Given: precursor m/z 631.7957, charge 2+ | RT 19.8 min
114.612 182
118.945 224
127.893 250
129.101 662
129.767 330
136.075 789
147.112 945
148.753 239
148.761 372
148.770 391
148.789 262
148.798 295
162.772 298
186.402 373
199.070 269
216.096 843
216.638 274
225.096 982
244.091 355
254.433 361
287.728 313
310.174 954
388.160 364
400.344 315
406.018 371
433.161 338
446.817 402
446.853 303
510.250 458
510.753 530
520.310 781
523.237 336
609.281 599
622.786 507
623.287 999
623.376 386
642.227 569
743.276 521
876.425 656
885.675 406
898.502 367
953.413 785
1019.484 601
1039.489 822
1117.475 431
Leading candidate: (cam)-GETC(cam)HTPLYK, 50%; GE(cam)TC(cam)HTPLYK, 10%; another sequence or form, 40%
Marked peaks under the best match: 129.101 = y1-H2O; 136.075 = Imm-Y; 147.112 = y1; 216.096 = a2; 244.091 = b2; 310.174 = y2; 510.250 = y8 2+; 510.753 = y8 2+ 13C; 520.310 = y4; 622.786 = p-H2O 2+; 642.227 = b5; 743.276 = b6; 953.413 = b8; 1019.484 = y8

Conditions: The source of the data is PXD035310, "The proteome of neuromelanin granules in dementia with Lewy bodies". Source species: Homo sapiens. enzyme=trypsin. Mass spectrometer: Orbitrap Fusion Lumos. Fragmentation method: HCD.